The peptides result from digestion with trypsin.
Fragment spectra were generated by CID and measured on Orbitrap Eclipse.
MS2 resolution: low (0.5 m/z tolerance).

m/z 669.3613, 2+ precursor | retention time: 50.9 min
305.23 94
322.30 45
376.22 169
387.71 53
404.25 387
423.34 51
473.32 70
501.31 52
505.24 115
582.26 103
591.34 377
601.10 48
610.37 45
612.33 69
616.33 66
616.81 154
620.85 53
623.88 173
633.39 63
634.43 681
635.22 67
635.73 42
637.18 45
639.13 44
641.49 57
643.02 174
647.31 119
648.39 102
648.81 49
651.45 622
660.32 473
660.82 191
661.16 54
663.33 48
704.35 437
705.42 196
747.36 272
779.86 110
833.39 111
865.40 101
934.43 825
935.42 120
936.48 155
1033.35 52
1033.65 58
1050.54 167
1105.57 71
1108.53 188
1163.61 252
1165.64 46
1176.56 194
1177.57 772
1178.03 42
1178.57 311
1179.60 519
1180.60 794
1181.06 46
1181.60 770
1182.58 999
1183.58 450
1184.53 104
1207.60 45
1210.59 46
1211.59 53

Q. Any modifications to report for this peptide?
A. Yes. Modification list: a TMTpro tag on the N-terminus and carbamidomethylation on C5.

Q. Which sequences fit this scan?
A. [TMTpro]-VTEAC[Carbamidomethyl]ANLR
How sure: 0.99

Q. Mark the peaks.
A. y8 = 934.43; b3 = 634.43; precursor-H2O++ = 660.32; y6 = 704.35; b1 = 404.25; b8 = 1163.61; b4 = 705.42; a1 = 376.22; b7 = 1050.54; b6 = 936.48; y8 isotope = 935.42; b2 = 505.24; y7 = 833.39; b5 = 865.40; y4 = 473.32; y5 = 633.39

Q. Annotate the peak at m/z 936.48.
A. Ion: b6. m/z: 936.48. Corresponds to the first 6 residues (VTEACA), charge 1+.

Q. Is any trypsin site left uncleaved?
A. Missed sites: 0.

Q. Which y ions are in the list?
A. y4, y5, y6, y7 and y8.